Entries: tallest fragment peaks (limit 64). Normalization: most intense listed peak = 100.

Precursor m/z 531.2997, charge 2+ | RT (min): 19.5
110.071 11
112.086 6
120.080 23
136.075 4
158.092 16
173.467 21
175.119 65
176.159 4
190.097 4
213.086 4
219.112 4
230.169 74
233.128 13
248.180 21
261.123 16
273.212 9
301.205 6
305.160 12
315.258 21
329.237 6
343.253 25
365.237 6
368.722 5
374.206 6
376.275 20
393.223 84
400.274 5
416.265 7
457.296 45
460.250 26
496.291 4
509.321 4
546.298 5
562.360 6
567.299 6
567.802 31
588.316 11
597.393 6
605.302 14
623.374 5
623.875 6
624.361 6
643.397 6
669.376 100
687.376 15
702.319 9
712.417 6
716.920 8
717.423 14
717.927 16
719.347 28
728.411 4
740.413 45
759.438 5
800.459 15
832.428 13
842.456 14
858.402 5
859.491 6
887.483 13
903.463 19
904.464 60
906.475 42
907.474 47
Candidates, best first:
#1 [TMT6plex]-INPDAFR (confidence 0.95)
Chemical formula: C45[13C]4H77N12[15N]O13; Precursor error: -1.9 ppm; Share of listed intensity explained: 51%; Taxon: Chaetomium thermophilum
Fragment assignments:
| m/z | ion |
|---|---|
| 112.086 | R-NH3 immonium |
| 120.080 | F immonium |
| 158.092 | y1-NH3 |
| 175.119 | y1 |
| 213.086 | int PD |
| 219.112 | int AF |
| 230.169 | whole tag |
| 305.160 | y2-NH3 |
| 315.258 | a1 |
| 343.253 | b1 |
| 393.223 | y3 |
| 457.296 | b2 |
| 605.302 | y5 |
| 669.376 | b4 |
| 702.319 | y6-NH3 |
| 712.417 | a5 |
| 719.347 | y6 |
| 740.413 | b5 |
| 859.491 | a6 |
| 887.483 | b6 |

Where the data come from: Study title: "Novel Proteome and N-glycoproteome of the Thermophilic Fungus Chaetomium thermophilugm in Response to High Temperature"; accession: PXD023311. Material from Thermochaetoides thermophila was analysed. Cleaved with trypsin. Instrument: Q Exactive Plus, HCD.